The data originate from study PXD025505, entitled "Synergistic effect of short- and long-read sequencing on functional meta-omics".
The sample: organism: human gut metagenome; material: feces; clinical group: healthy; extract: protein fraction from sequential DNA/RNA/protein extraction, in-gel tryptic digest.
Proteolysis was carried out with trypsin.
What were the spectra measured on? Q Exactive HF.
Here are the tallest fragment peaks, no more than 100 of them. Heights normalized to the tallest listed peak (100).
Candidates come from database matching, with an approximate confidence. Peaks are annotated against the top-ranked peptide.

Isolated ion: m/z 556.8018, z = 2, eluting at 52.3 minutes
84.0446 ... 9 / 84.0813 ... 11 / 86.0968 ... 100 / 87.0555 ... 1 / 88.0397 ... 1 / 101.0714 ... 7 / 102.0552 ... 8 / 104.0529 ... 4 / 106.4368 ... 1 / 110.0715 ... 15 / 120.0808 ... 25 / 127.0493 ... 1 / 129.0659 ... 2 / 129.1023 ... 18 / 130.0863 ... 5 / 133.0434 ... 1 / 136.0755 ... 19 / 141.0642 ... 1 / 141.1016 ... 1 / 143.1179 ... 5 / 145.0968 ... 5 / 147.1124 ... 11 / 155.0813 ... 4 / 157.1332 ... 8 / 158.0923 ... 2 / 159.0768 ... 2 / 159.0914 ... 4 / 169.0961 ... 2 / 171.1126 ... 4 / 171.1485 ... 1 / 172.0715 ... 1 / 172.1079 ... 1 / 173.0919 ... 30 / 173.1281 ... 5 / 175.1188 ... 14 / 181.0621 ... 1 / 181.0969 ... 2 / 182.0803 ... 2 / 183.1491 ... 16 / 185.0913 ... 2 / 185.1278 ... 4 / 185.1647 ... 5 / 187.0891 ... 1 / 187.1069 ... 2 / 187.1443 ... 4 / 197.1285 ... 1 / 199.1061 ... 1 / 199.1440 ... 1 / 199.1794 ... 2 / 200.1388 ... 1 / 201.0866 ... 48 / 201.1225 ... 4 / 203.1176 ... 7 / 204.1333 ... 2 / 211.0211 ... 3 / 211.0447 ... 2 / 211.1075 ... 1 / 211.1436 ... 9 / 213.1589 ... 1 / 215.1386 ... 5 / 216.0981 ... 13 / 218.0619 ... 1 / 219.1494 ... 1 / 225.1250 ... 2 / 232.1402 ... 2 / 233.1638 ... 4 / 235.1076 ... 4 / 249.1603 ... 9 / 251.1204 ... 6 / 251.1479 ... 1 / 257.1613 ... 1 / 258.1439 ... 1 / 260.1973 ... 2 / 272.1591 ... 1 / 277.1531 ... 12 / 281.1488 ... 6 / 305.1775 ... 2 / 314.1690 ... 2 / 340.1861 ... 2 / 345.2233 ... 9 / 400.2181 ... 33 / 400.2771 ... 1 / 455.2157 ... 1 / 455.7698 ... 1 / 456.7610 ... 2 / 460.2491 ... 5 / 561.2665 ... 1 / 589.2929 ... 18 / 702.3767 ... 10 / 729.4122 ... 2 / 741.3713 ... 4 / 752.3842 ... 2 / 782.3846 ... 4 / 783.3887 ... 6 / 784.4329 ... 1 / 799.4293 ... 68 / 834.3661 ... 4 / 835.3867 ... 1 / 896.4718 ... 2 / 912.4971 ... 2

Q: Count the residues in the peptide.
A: 10 residues long.

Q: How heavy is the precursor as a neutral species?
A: Mass (neutral) 1111.589 Da, computed as (m/z − 1.00728) × 2.

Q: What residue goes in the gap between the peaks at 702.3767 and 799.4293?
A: The observed gap, 97.0526, agrees with the residue mass of proline (P), 97.0528.

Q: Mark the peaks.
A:
| m/z | ion |
|---|---|
| 84.0446 | imm(E-H2O) |
| 86.0968 | imm(L/I) |
| 88.0397 | imm(D) |
| 102.0552 | imm(E) |
| 143.1179 | int(AV-CO) |
| 158.0923 | y1-NH3 |
| 171.1126 | int(AV) |
| 173.0919 | a2 |
| 175.1188 | y1 |
| 183.1491 | int(IP-CO) |
| 201.0866 | b2 |
| 211.1436 | int(IP) |
| 257.1613 | y2-NH3 |
| 314.1690 | b3 |
| 340.1861 | int(EIP) |
| 345.2233 | y3 |
| 400.2181 | y7++ |
| 455.2157 | int(PLED) |
| 456.7610 | y8++ |
| 460.2491 | y4 |
| 589.2929 | y5 |
| 702.3767 | y6 |
| 799.4293 | y7 |

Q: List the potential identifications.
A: AEIPLEDAVR
ID confidence: near certain